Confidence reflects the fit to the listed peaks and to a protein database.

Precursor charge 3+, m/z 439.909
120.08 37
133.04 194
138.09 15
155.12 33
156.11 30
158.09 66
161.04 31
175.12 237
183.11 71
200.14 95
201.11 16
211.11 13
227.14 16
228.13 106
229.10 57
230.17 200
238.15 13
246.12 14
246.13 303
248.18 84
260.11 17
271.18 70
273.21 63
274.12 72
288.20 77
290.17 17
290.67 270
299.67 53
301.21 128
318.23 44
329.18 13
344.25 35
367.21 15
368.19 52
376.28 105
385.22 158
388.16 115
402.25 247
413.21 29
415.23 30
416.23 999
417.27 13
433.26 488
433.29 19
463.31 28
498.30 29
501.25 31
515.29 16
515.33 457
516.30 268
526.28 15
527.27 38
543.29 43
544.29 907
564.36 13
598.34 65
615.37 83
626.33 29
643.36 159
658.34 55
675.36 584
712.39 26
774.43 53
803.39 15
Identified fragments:
y1: 175.12
y2: 288.20
y3: 402.25
y4: 515.33
y5: 675.36
y6: 774.43
b1: 301.21
b2: 416.23
b3: 544.29
b4: 643.36
b5: 803.39
y1-NH3: 158.09
y2-NH3: 271.18
y3-NH3: 385.22
y4-NH3: 498.30
y5-NH3: 658.34
b3-H2O: 526.28
b3-NH3: 527.27
b4-NH3: 626.33
a1: 273.21
a3: 516.30
a4: 615.37
internal-QV-CO: 200.14
internal-QV: 228.13
internal-C(cam)I-CO: 246.13
internal-VC(cam): 260.11
internal-C(cam)I: 274.12
internal-QVC(cam): 388.16
internal-QVC(cam)I: 501.25
C(cam) immonium: 133.04
whole tag: 230.17
Top candidate: (tmt)-ADQVC(cam)INLR
Probability correct: 99%
Mods: a TMT 6/10/11-plex tag on the N-terminus and carbamidomethylation on C5 | Molecular formula: C52[13C]4H97N16[15N]O17S | Calculated mass: 1316.7074 Da | Intensity explained: 76% | Bond coverage: 8 of 8 | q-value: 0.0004 | Protein: EGF-containing fibulin-like extracellular matrix protein 1 (EFEMP1, Q12805) | Species: Homo sapiens | Measured neutral mass: 1316.705 Da

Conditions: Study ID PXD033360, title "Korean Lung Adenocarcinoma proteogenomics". The sample originates from Homo sapiens. Sample conditions: material: lung tissue; clinical group: never-smoker lung adenocarcinoma without EGFR or ALK alteration; extract: tryptic peptides, high-pH reversed-phase fraction, global proteome; fraction: 13. Proteolytic enzyme: trypsin. Instrument: Q Exactive (fragmentation by HCD).